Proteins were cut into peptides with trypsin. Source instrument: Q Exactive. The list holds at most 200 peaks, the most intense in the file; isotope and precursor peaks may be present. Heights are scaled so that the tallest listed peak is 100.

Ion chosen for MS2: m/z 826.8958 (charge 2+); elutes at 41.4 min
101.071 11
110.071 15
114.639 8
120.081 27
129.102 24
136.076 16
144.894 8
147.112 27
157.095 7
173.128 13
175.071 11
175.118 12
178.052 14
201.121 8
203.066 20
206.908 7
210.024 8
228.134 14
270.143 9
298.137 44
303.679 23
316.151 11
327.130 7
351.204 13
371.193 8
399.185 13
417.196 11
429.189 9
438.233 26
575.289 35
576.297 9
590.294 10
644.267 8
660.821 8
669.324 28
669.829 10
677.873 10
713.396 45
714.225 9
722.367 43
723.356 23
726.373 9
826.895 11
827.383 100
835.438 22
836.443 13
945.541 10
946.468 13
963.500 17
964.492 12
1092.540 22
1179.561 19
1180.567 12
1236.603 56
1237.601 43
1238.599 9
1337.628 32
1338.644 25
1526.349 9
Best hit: DSLTGSEQIFHSGFK
P(correct): 99%
Alternatives: none found
Monoisotopic mass: 1651.7842 Da | Precursor mass error: -4.3 ppm | Intensity explained: 64% | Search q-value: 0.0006 | Neutral mass: 1651.777 Da
Peak labels:
147.112	y1
351.204	y3
438.233	y4
575.289	y5
722.367	y6
835.438	y7
963.500	y8
1092.540	y9
1179.561	y10
590.294	y10 2+
1236.603	y11
1337.628	y12
669.324	y12 2+
203.066	b2
316.151	b3
417.196	b4
129.102	y1-H2O
946.468	y8-NH3
660.821	y12-NH3 2+
298.137	b3-H2O
399.185	b4-H2O
175.071	a2
826.895	prec 2+
173.128	SL-CO internal
201.121	SL internal
371.193	EQI internal
429.189	FHSG internal
101.071	imm Q
110.071	imm H
120.081	imm F
576.297	y5 isotope
669.829	y12 2+ isotope
836.443	y7 isotope
1180.567	y10 isotope
1237.601	y11 isotope
1238.599	y11 2nd isotope